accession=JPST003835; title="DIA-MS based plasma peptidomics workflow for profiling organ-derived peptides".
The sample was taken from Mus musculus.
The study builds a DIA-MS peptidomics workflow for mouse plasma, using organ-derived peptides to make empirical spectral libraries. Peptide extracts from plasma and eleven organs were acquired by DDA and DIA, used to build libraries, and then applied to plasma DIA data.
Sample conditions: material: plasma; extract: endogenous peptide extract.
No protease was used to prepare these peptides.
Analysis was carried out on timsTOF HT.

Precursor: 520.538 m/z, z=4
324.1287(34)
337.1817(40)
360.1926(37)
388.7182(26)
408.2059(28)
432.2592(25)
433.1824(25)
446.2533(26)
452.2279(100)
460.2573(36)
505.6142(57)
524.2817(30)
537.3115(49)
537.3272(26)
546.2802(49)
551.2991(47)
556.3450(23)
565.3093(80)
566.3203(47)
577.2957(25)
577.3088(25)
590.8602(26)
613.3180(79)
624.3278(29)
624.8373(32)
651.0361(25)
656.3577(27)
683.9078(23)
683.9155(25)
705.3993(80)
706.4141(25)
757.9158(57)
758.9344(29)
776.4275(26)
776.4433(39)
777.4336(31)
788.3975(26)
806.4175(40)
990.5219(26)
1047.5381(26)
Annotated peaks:
324.1287 internal GEH
360.1926 b7²⁺
388.7182 y7²⁺
460.2573 b9²⁺
505.6142 y15³⁺
524.2817 y10²⁺
537.3115 a5
551.2991 y16³⁺
565.3093 b5
577.2957 y5
613.3180 y18³⁺
624.3278 y12²⁺
705.3993 y6
757.9158 y15²⁺
776.4275 y7
990.5219 y9
1047.5381 y10
Top candidate: IKGEHPGLSIGDVAKKLGEM, high
Modifications: none | Elemental formula: C91H155N25O28S | Theoretical neutral mass: 2078.1194 Da | Share of listed intensity explained: 49% | Bonds covered: 11 of 19 | Organism: Mus musculus | Residues whose order the peaks leave open: I1-K2, G3-E4, P6-G7, D12-V13, K16-M20